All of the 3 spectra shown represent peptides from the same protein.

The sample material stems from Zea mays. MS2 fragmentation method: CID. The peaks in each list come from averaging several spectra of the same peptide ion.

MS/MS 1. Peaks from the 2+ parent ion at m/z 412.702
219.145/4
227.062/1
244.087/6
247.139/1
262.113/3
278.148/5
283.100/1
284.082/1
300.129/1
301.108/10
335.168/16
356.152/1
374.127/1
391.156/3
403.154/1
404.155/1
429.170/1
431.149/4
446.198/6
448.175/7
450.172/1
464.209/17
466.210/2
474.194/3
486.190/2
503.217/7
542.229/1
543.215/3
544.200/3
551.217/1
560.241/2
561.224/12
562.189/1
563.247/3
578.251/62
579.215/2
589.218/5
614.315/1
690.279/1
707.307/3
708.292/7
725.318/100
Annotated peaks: 278.15 [y2 +MK]; 335.17 [y3 +G]; 464.21 [y4 +E]; 578.25 [y5 +N]; 725.32 [y6 +F]; 247.14 [b2 +VF]; 446.20 [y4-H2O]; 560.24 [y5-H2O]; 561.22 [y5-NH3]; 707.31 [y6-H2O]; 708.29 [y6-NH3]; 219.15 [a2]; 244.09 [internal NE]; 262.11 [internal FN]; 283.10 [internal NEG-H2O]; 301.11 [internal NEG]; 391.16 [internal FNE]; 448.18 [internal FNEG]
Suggested sequence: VFNEGMK (confident)

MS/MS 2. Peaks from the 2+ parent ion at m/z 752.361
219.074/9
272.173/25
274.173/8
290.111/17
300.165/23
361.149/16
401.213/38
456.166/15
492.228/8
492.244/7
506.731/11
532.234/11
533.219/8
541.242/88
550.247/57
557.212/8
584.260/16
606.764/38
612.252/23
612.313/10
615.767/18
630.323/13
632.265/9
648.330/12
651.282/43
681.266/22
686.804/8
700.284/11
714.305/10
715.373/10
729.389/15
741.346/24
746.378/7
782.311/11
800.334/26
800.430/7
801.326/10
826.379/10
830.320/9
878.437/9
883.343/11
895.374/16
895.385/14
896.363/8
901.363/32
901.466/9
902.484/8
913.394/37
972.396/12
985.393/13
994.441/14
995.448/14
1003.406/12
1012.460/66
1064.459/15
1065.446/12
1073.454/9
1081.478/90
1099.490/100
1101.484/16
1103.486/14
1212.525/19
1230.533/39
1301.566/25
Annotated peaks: 274.17 [y3 +AAL]; 492.24 [y5 +SM]; 648.33 [y7 +GV]; 1103.49 [y11]; 300.17 [b2 +WL]; 401.21 [b3 +T]; 741.35 [b6 +PNE]; 913.39 [b8 +DG]; 1012.46 [b9 +V]; 1099.49 [b10 +S]; 1230.53 [b11 +M]; 1301.57 [b12 +A]; 630.32 [y7-H2O]; 895.39 [b8-H2O]; 896.36 [b8-NH3]; 994.44 [b9-H2O]; 1081.48 [b10-H2O]; 1212.53 [b11-H2O]; 272.17 [a2]; 219.07 [internal SM]; 290.11 [internal SMA]; 361.15 [internal SMAA]; 456.17 [internal PNED]; 612.25 [internal PNEDGV]; 995.45 [b9-H2O 13C]
Suggested sequence: WLTPNEDGVSMAAL (confident)

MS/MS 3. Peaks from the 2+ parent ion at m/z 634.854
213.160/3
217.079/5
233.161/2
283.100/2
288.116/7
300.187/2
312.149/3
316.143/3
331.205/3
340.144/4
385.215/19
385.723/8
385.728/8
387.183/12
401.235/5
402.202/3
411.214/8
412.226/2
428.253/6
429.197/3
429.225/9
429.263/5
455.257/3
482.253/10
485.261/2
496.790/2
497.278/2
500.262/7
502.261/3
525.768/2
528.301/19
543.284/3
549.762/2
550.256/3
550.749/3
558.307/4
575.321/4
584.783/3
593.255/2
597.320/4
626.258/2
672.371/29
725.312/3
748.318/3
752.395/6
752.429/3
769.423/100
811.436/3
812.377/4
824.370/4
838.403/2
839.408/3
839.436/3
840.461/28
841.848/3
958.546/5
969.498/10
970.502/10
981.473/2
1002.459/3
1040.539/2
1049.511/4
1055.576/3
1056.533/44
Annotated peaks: 331.21 [y3 +GVR]; 428.25 [y4 +P]; 575.32 [y5 +F]; 672.37 [y6 +P]; 769.42 [y7 +P]; 385.22 [y7^2+]; 840.46 [y8 +A]; 969.50 [y9 +E]; 485.26 [y9^2+]; 1056.53 [y10 +S]; 213.16 [b2 +VI]; 300.19 [b3 +S]; 429.23 [b4 +E]; 500.26 [b5 +A]; 597.32 [b6 +P]; 752.40 [y7-NH3]; 412.23 [y8-NH3^2+]; 411.21 [b4-H2O]; 482.25 [b5-H2O]; 401.24 [a4]; 217.08 [internal SE]; 288.12 [internal SEA]; 385.72 [y7^2+ 13C]; 970.50 [y9 13C]
Suggested sequence: VISEAPPFPGVR (confident)

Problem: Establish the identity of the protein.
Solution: Caffeic acid 3-O-methyltransferase (COMT, Q06509).

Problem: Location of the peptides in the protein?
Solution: WLTPNEDGVSMAAL (115-128), VFNEGMK (176-182), VISEAPPFPGVR (236-247).

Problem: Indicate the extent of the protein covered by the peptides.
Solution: 9% of the protein: 33 of 364 residues.